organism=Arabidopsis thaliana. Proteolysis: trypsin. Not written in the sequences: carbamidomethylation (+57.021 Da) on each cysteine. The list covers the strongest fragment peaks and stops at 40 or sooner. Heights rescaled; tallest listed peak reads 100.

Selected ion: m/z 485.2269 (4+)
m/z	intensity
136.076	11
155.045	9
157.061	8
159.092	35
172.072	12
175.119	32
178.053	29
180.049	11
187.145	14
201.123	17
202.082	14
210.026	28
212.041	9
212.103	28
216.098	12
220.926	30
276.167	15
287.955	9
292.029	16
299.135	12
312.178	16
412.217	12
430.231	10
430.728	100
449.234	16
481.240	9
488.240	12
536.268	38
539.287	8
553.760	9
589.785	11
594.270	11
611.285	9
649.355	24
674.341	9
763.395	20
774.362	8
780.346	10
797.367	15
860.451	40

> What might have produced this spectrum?
QSTLSNSNMDPNLSHHR
ID confidence: 0.99

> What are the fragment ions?
ion	m/z
y1	175.119
internal LS	201.123
internal SN	202.082
internal PN	212.103
b2	216.098
b3-H2O	299.135
y2	312.178
b4-H2O	412.217
b4	430.231
y7++	430.728
y3	449.234
y8++	488.240
y4	536.268
y9++	553.760
y5	649.355
y6	763.395
y7	860.451